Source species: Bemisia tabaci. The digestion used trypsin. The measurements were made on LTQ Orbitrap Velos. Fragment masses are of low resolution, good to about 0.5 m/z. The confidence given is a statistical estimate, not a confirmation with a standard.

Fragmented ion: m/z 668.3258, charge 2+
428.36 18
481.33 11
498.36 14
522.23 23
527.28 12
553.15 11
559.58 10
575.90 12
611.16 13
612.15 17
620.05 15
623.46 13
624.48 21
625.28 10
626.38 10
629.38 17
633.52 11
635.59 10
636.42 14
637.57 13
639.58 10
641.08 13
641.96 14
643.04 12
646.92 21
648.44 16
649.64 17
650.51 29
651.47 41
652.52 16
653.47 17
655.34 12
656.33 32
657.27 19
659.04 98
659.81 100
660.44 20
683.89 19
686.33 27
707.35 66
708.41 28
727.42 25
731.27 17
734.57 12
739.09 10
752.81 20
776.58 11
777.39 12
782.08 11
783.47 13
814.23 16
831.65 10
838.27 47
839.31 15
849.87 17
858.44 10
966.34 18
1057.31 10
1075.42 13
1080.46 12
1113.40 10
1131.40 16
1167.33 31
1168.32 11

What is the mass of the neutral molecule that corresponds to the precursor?
1334.637 Da, found by subtracting 1.00728 from the m/z and multiplying the difference by 2.

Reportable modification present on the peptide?
No.

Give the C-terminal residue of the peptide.
Arginine (R)

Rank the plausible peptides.
PASNQMGQFLSR [0.99]

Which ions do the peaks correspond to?
p-18^2 at 659.04; y6 at 707.35; y7 at 838.27; y10 at 1167.33; y5 at 650.51; y6 M+1 at 708.41; b7 at 686.33; y4 at 522.23; y8 at 966.34; b6 at 629.38; b6-17 at 612.15; b8 at 814.23; y7 M+1 at 839.31; b5 at 498.36; y9 at 1080.46; y10 M+1 at 1168.32

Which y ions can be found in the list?
y4, y5, y6, y7, y8, y9 and y10.

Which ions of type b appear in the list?
b5, b6, b7 and b8.